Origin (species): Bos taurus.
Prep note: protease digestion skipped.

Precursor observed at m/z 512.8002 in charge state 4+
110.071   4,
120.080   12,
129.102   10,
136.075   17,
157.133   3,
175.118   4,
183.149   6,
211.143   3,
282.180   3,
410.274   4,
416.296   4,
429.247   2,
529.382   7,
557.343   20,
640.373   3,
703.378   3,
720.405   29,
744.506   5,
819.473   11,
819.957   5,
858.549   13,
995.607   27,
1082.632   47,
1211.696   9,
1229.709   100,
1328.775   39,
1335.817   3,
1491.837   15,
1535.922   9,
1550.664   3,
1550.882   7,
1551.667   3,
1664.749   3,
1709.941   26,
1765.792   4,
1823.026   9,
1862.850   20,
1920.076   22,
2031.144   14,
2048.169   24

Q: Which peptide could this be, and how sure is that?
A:
1. KPLAFYVFSHNSKLIKR, 99%

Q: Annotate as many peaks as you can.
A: H immonium at 110.071, F immonium at 120.080, Y immonium at 136.075, y1+ at 175.118, internal-PL-CO at 183.149, internal-PL at 211.143, internal-PLA at 282.180, b4+ at 410.274, y3+ at 416.296, internal-PLAF at 429.247, y4+ at 529.382, b5+ at 557.343, b6-NH3+ at 703.378, b6+ at 720.405, y6+ at 744.506, b7+ at 819.473, y13++ at 819.957, y7+ at 858.549, y8+ at 995.607, y9+ at 1082.632, y10-H2O+ at 1211.696, y10+ at 1229.709, y11+ at 1328.775, y12+ at 1491.837, y14+ at 1709.941, y15+ at 1823.026, y16+ at 1920.076, prec+ at 2048.169

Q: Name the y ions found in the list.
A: y1, y3, y4, y6, y7, y8, y9, y10, y11, y12, y13, y14, y15 and y16.

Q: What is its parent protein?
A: Aldehyde dehydrogenase family 3 member A2 (ALDH3A2, A0A3Q1LJ52), residues 402 to 418.

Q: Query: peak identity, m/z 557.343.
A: m/z 557.343 corresponds to b5+, i.e. the first 5 residues (KPLAF), charge 1+.

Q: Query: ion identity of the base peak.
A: The peak at m/z 1229.709 is assigned to y10+, which represents the last 10 residues (FSHNSKLIKR), charge 1+.